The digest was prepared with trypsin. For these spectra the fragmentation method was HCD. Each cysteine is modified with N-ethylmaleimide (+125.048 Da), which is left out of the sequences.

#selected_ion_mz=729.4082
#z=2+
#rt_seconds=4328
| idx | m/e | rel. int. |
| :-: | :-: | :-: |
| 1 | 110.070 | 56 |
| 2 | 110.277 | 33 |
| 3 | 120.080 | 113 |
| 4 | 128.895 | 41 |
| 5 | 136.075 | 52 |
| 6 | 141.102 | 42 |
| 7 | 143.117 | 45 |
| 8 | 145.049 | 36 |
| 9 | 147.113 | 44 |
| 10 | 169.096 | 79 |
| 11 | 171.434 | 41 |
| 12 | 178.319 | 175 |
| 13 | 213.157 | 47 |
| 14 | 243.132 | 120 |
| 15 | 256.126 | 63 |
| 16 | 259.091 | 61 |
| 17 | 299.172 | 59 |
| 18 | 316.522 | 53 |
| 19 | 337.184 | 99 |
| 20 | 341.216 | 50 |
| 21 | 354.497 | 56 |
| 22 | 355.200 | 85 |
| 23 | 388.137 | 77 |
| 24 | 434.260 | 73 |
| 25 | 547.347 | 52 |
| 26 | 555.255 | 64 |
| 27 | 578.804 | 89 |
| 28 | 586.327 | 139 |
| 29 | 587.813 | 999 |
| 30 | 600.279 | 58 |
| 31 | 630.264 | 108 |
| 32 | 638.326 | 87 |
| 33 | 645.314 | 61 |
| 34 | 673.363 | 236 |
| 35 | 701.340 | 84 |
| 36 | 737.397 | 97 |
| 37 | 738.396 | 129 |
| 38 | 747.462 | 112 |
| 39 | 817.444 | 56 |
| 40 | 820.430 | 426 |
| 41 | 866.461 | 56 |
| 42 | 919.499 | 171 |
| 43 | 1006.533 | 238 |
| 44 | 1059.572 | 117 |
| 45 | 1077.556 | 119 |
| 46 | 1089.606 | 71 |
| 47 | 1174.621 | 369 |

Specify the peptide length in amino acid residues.
It contains 15 residues.

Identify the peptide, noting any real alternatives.
LGIPASVFSPATAAR
Estimated probability: 99%

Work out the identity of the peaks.
Imm-F at 120.080; int PA-CO at 141.102; a(2) at 143.117; int PA at 169.096; int PAS at 256.126; y(7)²⁺ at 337.184; int PASV at 355.200; y(12)-H2O²⁺ at 578.804; y(6) at 586.327; y(12)²⁺ at 587.813; y(7) at 673.363; y(8) at 820.430; y(9) at 919.499; y(10) at 1006.533; y(12) at 1174.621

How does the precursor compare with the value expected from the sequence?
Theory gives m/z 729.4092; the error is then -1.3 ppm.

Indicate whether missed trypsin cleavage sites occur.
Missed cleavages: none.

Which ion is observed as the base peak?
The identity of the m/z 587.813 peak is y(12)²⁺: the last 12 residues (PASVFSPATAAR), charge 2+.

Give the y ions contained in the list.
y6, y7, y8, y9, y10 and y12.